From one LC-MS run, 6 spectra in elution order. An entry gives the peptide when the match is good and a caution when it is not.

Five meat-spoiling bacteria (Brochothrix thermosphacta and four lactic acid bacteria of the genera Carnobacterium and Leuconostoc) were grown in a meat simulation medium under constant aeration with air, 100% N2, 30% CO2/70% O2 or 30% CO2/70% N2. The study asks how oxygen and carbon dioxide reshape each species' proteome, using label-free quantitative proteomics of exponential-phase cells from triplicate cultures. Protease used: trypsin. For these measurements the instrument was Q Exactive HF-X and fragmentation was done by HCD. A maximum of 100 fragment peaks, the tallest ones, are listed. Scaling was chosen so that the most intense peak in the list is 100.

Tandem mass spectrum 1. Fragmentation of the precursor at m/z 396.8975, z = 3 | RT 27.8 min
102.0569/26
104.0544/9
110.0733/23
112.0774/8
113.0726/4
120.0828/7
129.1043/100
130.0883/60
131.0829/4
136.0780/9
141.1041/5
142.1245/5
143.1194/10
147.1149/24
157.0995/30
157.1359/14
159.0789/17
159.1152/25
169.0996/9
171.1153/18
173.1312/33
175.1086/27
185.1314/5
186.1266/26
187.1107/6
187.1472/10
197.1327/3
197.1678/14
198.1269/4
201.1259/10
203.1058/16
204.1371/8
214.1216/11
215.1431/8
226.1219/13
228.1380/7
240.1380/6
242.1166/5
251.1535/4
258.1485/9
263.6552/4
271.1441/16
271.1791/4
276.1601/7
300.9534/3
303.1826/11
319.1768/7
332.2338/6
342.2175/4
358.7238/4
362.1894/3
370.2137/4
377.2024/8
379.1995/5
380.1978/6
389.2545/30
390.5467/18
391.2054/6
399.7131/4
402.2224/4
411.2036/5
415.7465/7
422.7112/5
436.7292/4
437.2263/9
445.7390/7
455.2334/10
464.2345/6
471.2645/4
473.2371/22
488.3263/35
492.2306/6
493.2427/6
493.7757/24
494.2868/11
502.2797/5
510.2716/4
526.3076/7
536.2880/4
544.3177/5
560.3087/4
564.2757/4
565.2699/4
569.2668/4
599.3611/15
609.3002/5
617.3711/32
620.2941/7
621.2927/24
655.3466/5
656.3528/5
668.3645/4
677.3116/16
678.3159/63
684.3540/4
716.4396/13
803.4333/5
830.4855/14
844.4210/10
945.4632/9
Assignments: 147.1149: y1 +K, 332.2338: y2 +K[Carbamidomethyl], 389.2545: y3 +G, 488.3263: y4 +V, 617.3711: y5 +E, 716.4396: y6 +V, 358.7238: y6(2+), 830.4855: y7 +N, 415.7465: y7(2+), 544.3177: y10(2+) +TGV, 203.1058: b2 +TT, 473.2371: b5 +GVN, 129.1043: y1-18, 130.0883: y1-17, 599.3611: y5-18, 242.1166: b3-18, 455.2334: b5-18, 175.1086: a2, 240.1380: TGV-18 internal, 258.1485: TGV internal, 271.1441: GVN internal, 342.2175: VGK[Carbamidomethyl] internal, 370.2137: GVNV internal, 471.2645: EVGK[Carbamidomethyl] internal, 102.0569: imm(E)
Match: TTGVNVEVGK[Carbamidomethyl]K [70%]

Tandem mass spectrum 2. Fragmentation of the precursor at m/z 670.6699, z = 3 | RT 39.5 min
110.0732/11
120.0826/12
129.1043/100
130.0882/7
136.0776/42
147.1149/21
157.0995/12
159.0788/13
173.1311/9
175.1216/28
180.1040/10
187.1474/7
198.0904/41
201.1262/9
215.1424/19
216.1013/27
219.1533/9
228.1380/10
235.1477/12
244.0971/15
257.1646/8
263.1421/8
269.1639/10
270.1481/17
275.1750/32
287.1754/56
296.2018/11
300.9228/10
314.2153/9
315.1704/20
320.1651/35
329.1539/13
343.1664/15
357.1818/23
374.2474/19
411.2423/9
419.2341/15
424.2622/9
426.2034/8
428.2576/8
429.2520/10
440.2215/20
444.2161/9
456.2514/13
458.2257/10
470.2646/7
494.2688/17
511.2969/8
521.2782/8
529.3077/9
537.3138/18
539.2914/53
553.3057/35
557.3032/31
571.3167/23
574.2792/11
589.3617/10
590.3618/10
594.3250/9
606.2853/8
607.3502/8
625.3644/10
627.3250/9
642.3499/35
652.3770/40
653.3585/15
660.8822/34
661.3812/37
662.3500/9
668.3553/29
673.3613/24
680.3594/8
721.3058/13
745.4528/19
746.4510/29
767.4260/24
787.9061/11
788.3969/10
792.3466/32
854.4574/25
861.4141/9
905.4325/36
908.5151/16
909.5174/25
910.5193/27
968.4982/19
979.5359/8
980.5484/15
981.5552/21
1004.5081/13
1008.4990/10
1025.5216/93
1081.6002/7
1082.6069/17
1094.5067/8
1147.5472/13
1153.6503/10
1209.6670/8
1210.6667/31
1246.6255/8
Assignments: 147.1149: y1 +K, 673.3613: y6, 1147.5472: y10, 574.2792: y10(2+), 1246.6255: y11 +V, 680.3594: y12(2+) +L, 787.9061: y14(2+) +NT, 129.1043: y1-18, 130.0882: y1-17, 270.1481: b3-18, 110.0732: imm(H), 136.0776: imm(Y)
Match: SSIM[Oxidation]NTLVSSYHPQTAEK as its M+1 isotope [90%]

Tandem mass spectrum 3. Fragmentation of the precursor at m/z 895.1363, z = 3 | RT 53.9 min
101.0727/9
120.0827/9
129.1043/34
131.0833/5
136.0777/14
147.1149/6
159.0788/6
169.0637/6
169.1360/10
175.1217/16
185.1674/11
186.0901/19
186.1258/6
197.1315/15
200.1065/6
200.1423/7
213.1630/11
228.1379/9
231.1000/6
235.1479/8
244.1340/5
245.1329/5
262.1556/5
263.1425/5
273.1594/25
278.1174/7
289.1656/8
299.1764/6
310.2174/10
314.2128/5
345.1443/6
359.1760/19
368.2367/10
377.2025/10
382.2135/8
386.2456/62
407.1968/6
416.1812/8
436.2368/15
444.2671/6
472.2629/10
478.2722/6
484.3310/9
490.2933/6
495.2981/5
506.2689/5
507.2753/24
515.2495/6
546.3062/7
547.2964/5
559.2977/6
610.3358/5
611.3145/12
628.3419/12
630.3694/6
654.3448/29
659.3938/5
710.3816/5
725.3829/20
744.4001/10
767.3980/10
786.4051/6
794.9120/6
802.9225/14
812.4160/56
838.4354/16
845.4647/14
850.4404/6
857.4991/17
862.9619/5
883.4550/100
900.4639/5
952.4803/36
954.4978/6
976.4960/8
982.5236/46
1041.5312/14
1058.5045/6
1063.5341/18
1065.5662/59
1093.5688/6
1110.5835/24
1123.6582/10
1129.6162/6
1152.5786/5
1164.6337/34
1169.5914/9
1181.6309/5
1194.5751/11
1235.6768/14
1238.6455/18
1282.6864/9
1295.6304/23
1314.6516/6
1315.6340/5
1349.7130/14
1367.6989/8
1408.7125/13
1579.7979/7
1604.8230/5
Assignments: 175.1217: y1 +R, 289.1656: y2 +N, 436.2368: y3 +F, 507.2753: y4 +A, 654.3448: y5 +F, 725.3829: y6 +A, 812.4160: y7 +S, 883.4550: y8 +A, 982.5236: y9 +V, 1110.5835: y10 +Q, 1181.6309: y11 +A, 1238.6455: y12 +G, 1367.6989: y13 +E, 273.1594: b3 +SGK, 386.2456: b4 +I, 630.3694: b6 +PF, 857.4991: b8 +NI, 1129.6162: b11 +SGQ, 786.4051: b16(2+), 850.4404: b17(2+) +Q, 611.3145: y12-17(2+), 368.2367: b4-18, 299.1764: AQV internal, 359.1760: PFN internal, 472.2629: IPFN internal, 559.2977: PFNIS internal, 101.0727: imm(Q), 120.0827: imm(F)
Match: SGKIPFNISGQGQEGAQVASAFAFNR as its M+2 isotope [99%]

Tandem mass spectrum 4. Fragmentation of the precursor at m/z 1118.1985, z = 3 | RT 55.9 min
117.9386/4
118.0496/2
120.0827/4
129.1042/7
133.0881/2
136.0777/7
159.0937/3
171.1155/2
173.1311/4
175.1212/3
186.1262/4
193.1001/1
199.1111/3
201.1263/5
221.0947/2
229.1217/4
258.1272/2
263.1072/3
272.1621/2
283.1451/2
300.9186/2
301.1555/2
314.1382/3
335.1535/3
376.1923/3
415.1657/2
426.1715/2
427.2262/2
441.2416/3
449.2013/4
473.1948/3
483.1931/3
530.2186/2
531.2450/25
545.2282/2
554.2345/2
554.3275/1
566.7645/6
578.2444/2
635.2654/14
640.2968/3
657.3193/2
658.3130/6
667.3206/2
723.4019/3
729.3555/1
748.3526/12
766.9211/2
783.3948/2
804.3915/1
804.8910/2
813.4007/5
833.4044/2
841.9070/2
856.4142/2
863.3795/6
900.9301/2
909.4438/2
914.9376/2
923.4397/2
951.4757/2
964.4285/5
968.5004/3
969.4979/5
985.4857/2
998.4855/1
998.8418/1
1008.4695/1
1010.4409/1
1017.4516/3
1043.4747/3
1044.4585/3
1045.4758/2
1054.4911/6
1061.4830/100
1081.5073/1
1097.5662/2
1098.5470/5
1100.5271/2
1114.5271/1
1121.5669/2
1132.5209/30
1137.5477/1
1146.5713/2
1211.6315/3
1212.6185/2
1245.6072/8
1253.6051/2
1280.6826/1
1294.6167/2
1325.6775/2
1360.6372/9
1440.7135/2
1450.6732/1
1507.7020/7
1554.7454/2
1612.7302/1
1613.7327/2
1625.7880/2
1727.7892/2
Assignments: 175.1212: y1 +R, 335.1535: y2 +C[Carbamidomethyl], 449.2013: y3 +N, 578.2444: y4 +E, 635.2654: y5 +G, 748.3526: y6 +L, 863.3795: y7 +D, 964.4285: y8 +T, 1061.4830: y9 +P, 531.2450: y9(2+), 1132.5209: y10 +A, 566.7645: y10(2+), 1245.6072: y11 +L, 1360.6372: y12 +D, 1507.7020: y13 +F, 1727.7892: y15 +GY, 229.1217: b2 +LD, 473.1948: b4 +EN[Deamidated], 530.2186: b5 +G, 658.3130: b6 +K, 856.4142: b8 +PT, 969.4979: b9 +L, 1098.5470: b10 +E, 1211.6315: b11 +L, 1325.6775: b12 +N, 1440.7135: b13 +D, 1554.7454: b14 +N, 1625.7880: b15 +A, 813.4007: b15(2+), 841.9070: b16(2+) +G, 923.4397: b17(2+) +Y, 1054.4911: b19(2+) +FD, 1043.4747: y9-18, 1044.4585: y9-17, 640.2968: b6-18, 804.3915: b15-18(2+), 804.8910: b15-17(2+), 1045.4758: b19-18(2+), 1137.5477: b21-18(2+), 1294.6167: b24-17(2+), 201.1263: a2, 171.1155: LG internal, 186.1262: GK internal, 193.1001: GY-28 internal, 199.1111: PT internal, 221.0947: GY internal, 263.1072: FD internal, 301.1555: N[Deamidated]GK internal, 314.1382: PTD internal, 376.1923: FDL internal, 415.1657: NDNA internal, 426.1715: YFD internal, 427.2262: PTDL internal, 441.2416: PTLE internal, 483.1931: GYFD internal, 554.3275: PTLEL internal, 120.0827: imm(F), 136.0777: imm(Y)
Match: LDEN[Deamidated]GKPTLELNDNAGYFDLAPTDLGENC[Carbamidomethyl]R [95%]

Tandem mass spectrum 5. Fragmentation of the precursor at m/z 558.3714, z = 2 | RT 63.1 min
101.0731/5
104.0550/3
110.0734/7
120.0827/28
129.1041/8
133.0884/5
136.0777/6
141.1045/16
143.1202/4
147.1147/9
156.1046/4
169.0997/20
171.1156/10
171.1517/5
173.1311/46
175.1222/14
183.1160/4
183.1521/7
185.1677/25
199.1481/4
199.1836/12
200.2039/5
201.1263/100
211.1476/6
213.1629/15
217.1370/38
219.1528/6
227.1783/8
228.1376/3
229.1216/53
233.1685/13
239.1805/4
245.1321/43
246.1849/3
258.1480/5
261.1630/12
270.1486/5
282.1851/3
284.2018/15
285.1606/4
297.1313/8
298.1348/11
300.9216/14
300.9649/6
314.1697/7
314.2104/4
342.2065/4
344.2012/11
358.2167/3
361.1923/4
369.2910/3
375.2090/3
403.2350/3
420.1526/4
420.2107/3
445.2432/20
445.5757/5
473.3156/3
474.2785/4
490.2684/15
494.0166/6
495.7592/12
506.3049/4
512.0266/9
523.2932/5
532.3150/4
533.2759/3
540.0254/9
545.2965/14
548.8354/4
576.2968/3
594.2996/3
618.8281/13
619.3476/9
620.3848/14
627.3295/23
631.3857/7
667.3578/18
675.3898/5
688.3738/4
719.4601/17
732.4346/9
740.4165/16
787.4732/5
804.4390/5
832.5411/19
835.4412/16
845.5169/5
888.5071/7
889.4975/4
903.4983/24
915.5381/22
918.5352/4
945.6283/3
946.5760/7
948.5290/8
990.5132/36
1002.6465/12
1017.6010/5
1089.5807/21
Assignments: 147.1147: y1 +K, 246.1849: y2 +V, 473.3156: y4 +NL, 620.3848: y5 +F, 719.4601: y6 +V, 832.5411: y7 +L, 945.6283: y8 +I, 1002.6465: y9 +G, 171.1156: b2 +IG, 284.2018: b3 +I, 129.1041: y1-18, 143.1202: a2, 120.0827: imm(F)
Match: IGILVFNLVK [90%]

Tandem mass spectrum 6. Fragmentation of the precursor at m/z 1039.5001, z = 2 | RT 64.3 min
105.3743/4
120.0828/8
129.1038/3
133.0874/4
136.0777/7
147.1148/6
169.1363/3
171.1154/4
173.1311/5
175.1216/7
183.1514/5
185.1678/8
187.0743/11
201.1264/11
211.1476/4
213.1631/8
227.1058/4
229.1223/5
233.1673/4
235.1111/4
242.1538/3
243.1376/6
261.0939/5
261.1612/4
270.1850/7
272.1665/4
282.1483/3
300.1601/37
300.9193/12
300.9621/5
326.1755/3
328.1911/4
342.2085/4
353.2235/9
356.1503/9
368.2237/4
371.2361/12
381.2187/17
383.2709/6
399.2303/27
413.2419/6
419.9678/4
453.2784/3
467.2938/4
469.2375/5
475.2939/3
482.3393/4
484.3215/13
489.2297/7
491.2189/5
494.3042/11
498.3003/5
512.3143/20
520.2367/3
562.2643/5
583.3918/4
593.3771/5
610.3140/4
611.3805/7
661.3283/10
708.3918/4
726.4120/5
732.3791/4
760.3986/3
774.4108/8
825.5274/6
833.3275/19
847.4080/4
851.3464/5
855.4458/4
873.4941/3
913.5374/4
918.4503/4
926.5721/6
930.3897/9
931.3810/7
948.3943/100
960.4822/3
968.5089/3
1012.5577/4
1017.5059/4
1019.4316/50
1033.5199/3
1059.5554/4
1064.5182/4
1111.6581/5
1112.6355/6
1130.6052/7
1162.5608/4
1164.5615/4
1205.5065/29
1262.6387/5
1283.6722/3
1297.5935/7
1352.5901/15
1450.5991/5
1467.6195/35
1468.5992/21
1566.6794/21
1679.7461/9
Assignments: 175.1216: y1 +R, 489.2297: y4 +GPC[Carbamidomethyl], 851.3464: y6 +W[Oxidation]C[Carbamidomethyl], 948.3943: y7 +P, 1019.4316: y8 +A, 1205.5065: y9 +W, 1352.5901: y10 +F, 1467.6195: y11 +D, 1566.6794: y12 +V, 1679.7461: y13 +L, 187.0743: b2 +EG, 300.1601: b3 +L, 399.2303: b4 +V, 512.3143: b5 +L, 611.3805: b6 +V, 726.4120: b7 +D, 873.4941: b8 +F, 1059.5554: b9 +W, 1130.6052: b10 +A, 931.3810: y7-17, 1450.5991: y11-17, 282.1483: b3-18, 381.2187: b4-18, 494.3042: b5-18, 593.3771: b6-18, 708.3918: b7-18, 272.1665: a3, 371.2361: a4, 484.3215: a5, 583.3918: a6, 171.1154: GL internal, 185.1678: LV-28 internal, 213.1631: LV internal, 270.1850: GLV internal, 328.1911: LVD internal, 383.2709: GLVL internal, 120.0828: imm(F)
Match: EGLVLVDFWAPW[Oxidation]C[Carbamidomethyl]GPC[Carbamidomethyl]R [75%]